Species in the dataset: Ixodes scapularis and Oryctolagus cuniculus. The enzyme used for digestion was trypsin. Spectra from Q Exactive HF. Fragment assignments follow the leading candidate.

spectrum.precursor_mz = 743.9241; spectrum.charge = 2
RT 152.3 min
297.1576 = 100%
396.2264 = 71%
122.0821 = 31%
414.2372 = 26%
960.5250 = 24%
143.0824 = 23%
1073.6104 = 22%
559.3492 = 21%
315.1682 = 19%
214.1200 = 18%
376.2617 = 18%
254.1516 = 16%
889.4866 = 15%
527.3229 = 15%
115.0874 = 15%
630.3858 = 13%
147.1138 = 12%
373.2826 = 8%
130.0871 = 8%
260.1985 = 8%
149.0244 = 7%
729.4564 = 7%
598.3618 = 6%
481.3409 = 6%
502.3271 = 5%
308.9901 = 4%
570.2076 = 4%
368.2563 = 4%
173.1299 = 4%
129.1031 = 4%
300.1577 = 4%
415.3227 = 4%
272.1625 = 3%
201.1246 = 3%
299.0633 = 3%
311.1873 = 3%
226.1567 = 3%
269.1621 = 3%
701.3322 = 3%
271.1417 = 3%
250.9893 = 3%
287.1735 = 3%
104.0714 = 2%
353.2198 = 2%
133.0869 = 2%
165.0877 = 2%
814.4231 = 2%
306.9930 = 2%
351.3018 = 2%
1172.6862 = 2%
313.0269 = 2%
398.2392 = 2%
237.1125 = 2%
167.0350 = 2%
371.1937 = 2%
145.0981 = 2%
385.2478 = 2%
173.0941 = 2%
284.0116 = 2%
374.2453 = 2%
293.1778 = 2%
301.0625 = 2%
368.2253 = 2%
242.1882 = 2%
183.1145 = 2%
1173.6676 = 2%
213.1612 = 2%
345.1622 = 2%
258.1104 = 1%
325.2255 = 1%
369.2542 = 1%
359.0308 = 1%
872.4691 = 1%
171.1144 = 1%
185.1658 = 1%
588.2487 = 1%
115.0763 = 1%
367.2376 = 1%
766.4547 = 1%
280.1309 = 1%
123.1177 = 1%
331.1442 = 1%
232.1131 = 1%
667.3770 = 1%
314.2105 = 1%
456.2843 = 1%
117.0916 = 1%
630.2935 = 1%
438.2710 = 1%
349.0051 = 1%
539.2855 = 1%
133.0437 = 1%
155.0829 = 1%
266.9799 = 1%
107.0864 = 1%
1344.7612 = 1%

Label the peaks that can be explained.
y1 +K: 147.1138
y2 +L: 260.1985
y3 +L: 373.2826
y4 +E: 502.3271
y5 +G: 559.3492
y6 +A: 630.3858
y7 +V: 729.4564
y8 +C(cam): 889.4866
y9 +A: 960.5250
y10 +I: 1073.6104
y11 +V: 1172.6862
y13 +AT: 1344.7612
b1 +(carb)-V: 143.0824
b2 +A: 214.1200
b3 +T: 315.1682
b4 +V: 414.2372
b5 +I: 527.3229
b6 +A: 598.3618
y1-H2O: 129.1031
y1-NH3: 130.0871
y2-H2O: 242.1882
b3-H2O: 297.1576
b4-H2O: 396.2264
a1: 115.0874
a3: 287.1735
internal AT-CO: 145.0981
internal AT-H2O: 155.0829
internal VA: 171.1144
internal AT: 173.0941
internal TV-CO: 173.1299
internal TV-H2O: 183.1145
internal VI-CO: 185.1658
internal TV: 201.1246
internal VI: 213.1612
internal ATV-H2O: 254.1516
internal AGE: 258.1104
internal ATV: 272.1625
internal GEL: 300.1577
internal TVI: 314.2105
internal AC(cam)V: 331.1442
internal IAC(cam): 345.1622
internal AGEL: 371.1937
internal ATVI: 385.2478
C(cam) immonium: 133.0437

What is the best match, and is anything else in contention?
(carb)-VATVIAC(cam)VAGELLK [90%]

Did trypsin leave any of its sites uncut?
No missed sites.